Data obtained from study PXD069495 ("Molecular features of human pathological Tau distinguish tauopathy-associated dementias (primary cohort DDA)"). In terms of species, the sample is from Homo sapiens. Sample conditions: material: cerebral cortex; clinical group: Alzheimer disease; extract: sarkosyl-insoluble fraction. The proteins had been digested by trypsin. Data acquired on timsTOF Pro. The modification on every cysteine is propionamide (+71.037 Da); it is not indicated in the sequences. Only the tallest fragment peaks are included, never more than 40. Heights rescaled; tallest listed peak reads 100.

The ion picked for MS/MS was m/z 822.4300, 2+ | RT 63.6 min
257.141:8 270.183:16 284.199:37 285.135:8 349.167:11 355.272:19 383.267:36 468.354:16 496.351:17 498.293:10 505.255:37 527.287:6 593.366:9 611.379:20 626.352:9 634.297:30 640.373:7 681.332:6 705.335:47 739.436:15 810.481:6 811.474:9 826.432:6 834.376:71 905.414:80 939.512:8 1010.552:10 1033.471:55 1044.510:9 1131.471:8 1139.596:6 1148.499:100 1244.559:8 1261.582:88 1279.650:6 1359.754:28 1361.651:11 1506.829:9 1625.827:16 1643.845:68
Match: LGLVLDQAEAEGVCR (secure)
Elemental formula: C69H118N20O24S
Explained intensity: 85%
Bonds covered: 10 of 14
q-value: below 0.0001
Protein match: Calcyphosin (CAPS, Q13938)
Location: 139-153
Ions assigned:
int(GLV)	270.18
b3	284.20
y2	349.17
a4	355.27
b4	383.27
a5	468.35
b5	496.35
y4	505.26
b6-H2O	593.37
b6	611.38
y5	634.30
y6	705.34
b7	739.44
b8	810.48
y7	834.38
y8	905.41
b9	939.51
b10	1010.55
y9	1033.47
y10-NH3	1131.47
b11	1139.60
y10	1148.50
y11-NH3	1244.56
y11	1261.58
precursor	1643.85